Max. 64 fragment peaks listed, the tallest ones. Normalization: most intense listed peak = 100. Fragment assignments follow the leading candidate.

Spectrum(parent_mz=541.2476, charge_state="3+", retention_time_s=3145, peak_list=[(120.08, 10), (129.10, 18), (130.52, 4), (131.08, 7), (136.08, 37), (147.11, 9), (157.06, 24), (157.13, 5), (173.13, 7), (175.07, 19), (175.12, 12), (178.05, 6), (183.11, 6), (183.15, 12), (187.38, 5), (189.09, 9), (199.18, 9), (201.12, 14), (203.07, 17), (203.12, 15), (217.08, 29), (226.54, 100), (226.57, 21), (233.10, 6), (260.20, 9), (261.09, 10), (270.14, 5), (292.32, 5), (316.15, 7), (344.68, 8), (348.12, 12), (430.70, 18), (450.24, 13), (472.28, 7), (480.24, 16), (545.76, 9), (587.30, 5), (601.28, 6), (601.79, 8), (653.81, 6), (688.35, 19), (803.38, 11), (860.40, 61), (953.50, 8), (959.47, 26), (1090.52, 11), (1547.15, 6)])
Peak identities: 120.08 is F immonium; 175.07 is a(2); 175.12 is y(1); 203.07 is b(2); 316.15 is b(3); 344.68 is y(5) 2+; 348.12 is int. SEM; 430.70 is y(7) 2+; 450.24 is y(3); 480.24 is y(8) 2+; 545.76 is y(9) 2+; 587.30 is y(4); 601.28 is y(10)-H2O 2+; 601.79 is y(10)-H2O 2+ M+1; 688.35 is y(5); 803.38 is y(6); 860.40 is y(7); 959.47 is y(8); 1090.52 is y(9)
ID: SDLSEMVGDTHFQR
Confidence: 99%
PTMs: none
Mass error: +0.5 ppm
Matched intensity: 42%
Stretches of unproven order: S1-D2, S4-E5, F12-Q13

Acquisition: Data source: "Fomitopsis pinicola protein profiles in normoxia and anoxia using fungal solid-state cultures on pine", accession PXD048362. The sample was prepared from Fomitopsis pinicola. Proteins were subjected to digestion with trypsin. Data acquired on Orbitrap Exploris 480.